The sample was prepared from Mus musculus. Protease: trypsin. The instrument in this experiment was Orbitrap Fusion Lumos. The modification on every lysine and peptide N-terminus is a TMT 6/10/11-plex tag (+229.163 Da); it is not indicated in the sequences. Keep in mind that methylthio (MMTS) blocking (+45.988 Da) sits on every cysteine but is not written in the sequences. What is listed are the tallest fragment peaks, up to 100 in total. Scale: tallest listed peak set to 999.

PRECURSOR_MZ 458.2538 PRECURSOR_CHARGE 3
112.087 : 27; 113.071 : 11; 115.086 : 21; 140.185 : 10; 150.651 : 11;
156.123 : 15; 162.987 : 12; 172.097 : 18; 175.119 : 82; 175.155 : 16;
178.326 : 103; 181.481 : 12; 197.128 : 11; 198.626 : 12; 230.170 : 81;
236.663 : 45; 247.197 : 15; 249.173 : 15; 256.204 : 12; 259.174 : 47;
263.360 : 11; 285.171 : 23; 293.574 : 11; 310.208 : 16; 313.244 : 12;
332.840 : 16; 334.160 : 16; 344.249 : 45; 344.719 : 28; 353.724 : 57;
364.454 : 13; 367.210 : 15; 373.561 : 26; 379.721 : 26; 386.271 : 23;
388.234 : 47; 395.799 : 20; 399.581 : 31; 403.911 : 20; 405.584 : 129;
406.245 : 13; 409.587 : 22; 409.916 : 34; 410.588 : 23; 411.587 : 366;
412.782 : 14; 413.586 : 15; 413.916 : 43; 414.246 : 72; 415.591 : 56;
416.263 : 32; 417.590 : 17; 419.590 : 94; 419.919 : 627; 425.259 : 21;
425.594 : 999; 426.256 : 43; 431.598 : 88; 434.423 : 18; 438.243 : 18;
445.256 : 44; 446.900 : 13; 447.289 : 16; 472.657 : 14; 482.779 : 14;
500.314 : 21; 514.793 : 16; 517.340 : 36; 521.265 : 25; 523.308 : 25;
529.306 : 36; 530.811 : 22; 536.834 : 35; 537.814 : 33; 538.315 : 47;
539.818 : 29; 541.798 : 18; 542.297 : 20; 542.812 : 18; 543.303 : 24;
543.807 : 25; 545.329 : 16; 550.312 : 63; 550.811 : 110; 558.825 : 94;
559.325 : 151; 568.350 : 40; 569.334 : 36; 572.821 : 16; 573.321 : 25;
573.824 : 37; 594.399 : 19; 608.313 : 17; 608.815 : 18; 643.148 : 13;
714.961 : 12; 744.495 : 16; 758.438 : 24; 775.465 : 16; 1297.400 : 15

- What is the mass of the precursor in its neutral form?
  Subtract 1.00728 from the m/z and multiply the result by 3: 1371.740 Da.

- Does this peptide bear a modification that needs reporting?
  Yes. To be listed: phosphorylation on S3.

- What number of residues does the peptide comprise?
  Length: 7 residues.

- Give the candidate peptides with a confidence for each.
  RNS(ph)SSKR
Probability: 0.90
Runners-up: none

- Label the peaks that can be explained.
  immonium R-NH3 112.087 | y1 175.119 | whole tag 230.170 | b3-H3PO4(2+) 285.171 | y3(2+) 310.208 | b3(2+) 334.160 | y4-H2O(2+) 344.719 | y4(2+) 353.724 | b1 386.271 | y5-H3PO4(2+) 388.234 | p-H3PO4(3+) 425.594 | y6-H3PO4(2+) 445.256 | b2 500.314 | b3-H3PO4 569.334 | y5-H3PO4 775.465

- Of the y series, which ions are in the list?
  y1, y3 and y4.

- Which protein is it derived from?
  Transcriptional regulator ATRX (Atrx, Q61687), residues 1117 to 1123.

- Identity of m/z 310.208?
  m/z 310.208 is y3(2+): the last 3 residues (SKR), charge 2+.

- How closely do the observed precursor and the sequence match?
  The m/z calculates to 458.2536, so the error is +0.4 ppm.